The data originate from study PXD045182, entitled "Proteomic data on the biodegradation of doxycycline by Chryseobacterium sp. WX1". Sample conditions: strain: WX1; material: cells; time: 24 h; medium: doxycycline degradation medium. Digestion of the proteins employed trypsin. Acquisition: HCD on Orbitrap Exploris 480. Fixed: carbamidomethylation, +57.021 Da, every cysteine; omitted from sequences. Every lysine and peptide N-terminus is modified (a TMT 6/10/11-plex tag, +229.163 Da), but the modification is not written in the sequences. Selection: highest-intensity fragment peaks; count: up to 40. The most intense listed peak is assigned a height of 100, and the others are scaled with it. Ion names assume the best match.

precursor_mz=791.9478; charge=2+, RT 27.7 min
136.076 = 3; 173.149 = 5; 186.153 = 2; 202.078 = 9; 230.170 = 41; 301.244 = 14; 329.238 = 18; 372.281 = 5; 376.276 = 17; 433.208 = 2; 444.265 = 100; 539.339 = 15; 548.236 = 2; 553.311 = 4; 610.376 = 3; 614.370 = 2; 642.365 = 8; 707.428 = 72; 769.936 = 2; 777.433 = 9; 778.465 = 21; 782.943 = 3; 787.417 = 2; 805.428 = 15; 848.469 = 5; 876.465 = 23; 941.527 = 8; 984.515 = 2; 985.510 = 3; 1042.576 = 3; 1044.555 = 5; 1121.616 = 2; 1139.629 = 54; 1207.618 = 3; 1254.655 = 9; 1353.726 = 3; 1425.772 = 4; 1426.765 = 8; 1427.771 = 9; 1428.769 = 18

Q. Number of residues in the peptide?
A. 10 residues.

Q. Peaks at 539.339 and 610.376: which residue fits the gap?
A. Between the peaks lies a gap of 71.037, matching alanine (A), for which the residue mass is 71.037.

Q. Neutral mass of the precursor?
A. It comes to 1581.881 Da, via (m/z − 1.00728) × 2.

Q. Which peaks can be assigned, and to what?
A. y1 +K (376.276), y2 +Y (539.339), y3 +A (610.376), y4 +P (707.428), y5 +A (778.465), y6 +Y (941.527), y7 +T (1042.576), y8 +P (1139.629), y9 +D (1254.655), b1 +V (329.238), b2 +D (444.265), b4 +PT (642.365), b5 +Y (805.428), b6 +A (876.465), b8 +PA (1044.555), b9 +Y (1207.618), y8-H2O (1121.616), b5-H2O (787.417), a1 (301.244), a4 (614.370), a5 (777.433), a6 (848.469), precursor-H2O^2+ (782.943), PTYA internal (433.208), immonium Y (136.076), cleaved tag (230.170)

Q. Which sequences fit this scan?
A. VDPTYAPAYK 99%

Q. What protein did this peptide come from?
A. Tetratricopeptide repeat protein (EG352_12675, A0AAD0YXG3, Chryseobacterium indologenes), residues 232 to 241; the same sequence is also encoded elsewhere (other genes: 2).

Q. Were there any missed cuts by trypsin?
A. Count: 0.

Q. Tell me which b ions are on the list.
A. b1, b2, b4, b5, b6, b8 and b9.

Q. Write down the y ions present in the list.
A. y1, y2, y3, y4, y5, y6, y7, y8 and y9.